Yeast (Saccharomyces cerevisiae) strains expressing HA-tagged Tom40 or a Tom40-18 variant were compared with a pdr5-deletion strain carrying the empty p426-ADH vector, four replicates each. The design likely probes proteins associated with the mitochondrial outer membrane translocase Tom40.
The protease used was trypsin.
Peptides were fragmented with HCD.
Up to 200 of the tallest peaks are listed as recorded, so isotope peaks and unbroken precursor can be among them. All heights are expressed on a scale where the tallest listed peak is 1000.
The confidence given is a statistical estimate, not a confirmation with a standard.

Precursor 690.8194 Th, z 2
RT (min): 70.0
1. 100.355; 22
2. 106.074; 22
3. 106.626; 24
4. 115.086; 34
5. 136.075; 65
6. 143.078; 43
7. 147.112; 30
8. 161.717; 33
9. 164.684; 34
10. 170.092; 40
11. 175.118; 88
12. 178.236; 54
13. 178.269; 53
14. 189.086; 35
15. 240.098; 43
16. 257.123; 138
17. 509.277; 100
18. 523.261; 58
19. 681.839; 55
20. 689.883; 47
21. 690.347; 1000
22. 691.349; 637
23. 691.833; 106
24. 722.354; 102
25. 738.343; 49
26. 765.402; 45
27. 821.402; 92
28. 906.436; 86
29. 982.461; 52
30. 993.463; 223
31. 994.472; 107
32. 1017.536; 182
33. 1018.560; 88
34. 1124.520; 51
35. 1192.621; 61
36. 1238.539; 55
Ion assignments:
m/z 147.112: y(1)
m/z 906.436: y(8)
m/z 993.463: y(9)
m/z 1124.520: y(10)
m/z 1238.539: y(11)
m/z 143.078: b(2)
m/z 257.123: b(3)
m/z 240.098: b(3)-NH3
m/z 115.086: a(2)
m/z 994.472: y(9) iso1
Best candidate: AANMSDDESSLIK - 0.90
Calculated monoisotopic mass: 1379.6239 Da
Precursor mass error: +0.3 ppm
Intensity explained: 20%
Cleavages seen: 5 of 12
Neutral mass: 1379.624 Da
Residues whose order the peaks leave open: D6-I12